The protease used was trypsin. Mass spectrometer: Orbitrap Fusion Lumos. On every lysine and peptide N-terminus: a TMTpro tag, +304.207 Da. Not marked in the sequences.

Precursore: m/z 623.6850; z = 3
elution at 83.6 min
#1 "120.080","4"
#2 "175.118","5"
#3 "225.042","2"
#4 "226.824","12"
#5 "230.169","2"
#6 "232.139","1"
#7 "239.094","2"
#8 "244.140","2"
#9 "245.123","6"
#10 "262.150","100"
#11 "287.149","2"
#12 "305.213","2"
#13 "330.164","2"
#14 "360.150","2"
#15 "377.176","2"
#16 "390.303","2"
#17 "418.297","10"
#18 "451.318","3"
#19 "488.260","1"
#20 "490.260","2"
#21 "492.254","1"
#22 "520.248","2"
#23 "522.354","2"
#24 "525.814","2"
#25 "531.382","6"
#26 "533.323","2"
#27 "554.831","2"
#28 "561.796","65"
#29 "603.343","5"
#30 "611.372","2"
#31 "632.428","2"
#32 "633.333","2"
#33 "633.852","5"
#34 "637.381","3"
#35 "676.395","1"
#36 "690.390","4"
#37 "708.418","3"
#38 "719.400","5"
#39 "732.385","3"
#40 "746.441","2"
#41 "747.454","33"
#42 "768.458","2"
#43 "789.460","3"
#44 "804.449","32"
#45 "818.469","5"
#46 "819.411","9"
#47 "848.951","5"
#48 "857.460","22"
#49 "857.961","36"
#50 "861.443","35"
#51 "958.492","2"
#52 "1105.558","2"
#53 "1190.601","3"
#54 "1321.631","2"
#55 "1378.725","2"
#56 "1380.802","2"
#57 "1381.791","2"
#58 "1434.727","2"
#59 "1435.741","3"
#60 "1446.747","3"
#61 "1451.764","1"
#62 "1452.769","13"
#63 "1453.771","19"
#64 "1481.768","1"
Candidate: LLTDFRSELLDSR
Reliability: 99%
Next best: none found
Mods: only the fixed ones; Elemental formula: C76[13C]7H138N20[15N]2O26; Intensity explained: 61%; Cleavages seen: 12 of 12; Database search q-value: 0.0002; Order not shown by the fragments: none
Annotated peaks:
immonium F	120.080
y(1)+	175.118
y(2)-H2O+	244.140
y(2)-NH3+	245.123
y(2)+	262.150
intact tag	305.213
internal LTD	330.164
y(3)-NH3+	360.150
y(3)+	377.176
a(1)+	390.303
b(1)+	418.297
y(8)++	488.260
y(4)+	490.260
internal TDFR	520.248
b(6)++	525.814
b(2)+	531.382
y(9)++	561.796
y(5)+	603.343
b(3)+	632.428
b(8)++	633.852
b(9)++	690.390
y(6)+	732.385
b(4)+	747.454
b(11)++	804.449
y(7)+	819.411
y(8)-NH3+	958.492
y(9)-NH3+	1105.558
y(11)-NH3+	1321.631
y(12)-NH3+	1434.727
y(12)-NH3+ isotope	1435.741